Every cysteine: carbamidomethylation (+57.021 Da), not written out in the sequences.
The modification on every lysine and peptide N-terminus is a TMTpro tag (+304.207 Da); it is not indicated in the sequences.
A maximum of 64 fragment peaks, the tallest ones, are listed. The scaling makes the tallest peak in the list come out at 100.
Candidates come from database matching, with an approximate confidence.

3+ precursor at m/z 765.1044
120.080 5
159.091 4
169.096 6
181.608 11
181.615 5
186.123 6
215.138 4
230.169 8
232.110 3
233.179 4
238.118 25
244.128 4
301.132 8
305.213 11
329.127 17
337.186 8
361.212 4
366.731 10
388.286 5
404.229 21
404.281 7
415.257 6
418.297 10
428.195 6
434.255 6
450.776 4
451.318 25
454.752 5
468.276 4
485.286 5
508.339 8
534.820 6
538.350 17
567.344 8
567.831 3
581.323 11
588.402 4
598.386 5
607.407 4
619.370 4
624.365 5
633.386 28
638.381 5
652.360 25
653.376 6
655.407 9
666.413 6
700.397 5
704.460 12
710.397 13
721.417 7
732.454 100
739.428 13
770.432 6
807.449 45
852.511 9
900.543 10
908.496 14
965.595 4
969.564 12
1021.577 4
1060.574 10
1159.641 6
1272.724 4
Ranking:
1) LTNVPACVLITPGDSK - 0.99
Modified residues: only the fixed ones
Precursor error: -4.1 ppm
Matched intensity: 56%
Bonds covered: 13 of 15
Protein's organism: Homo sapiens
Observed mass: 2292.291 Da
Peak annotations: 169.096 is internal PA; 215.138 is internal IT; 305.213 is tag ion; 329.127 is internal PAC; 404.229 is y5^2; 418.297 is b1; 428.195 is internal VPAC; 451.318 is y1; 454.752 is y6^2; 538.350 is y2; 567.831 is y8^2; 633.386 is b3; 653.376 is y3; 704.460 is a4; 710.397 is y4; 732.454 is b4; 807.449 is y5; 900.543 is b6; 908.496 is y6; 1021.577 is y7; 1060.574 is b7; 1159.641 is b8; 1272.724 is b9

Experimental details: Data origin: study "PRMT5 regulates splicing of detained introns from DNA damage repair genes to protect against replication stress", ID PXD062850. The biological material was derived from Homo sapiens. Sample details: material: Merkel cell carcinoma cells. For digestion, trypsin was used. The spectra come from Orbitrap Eclipse, and fragmentation was by HCD.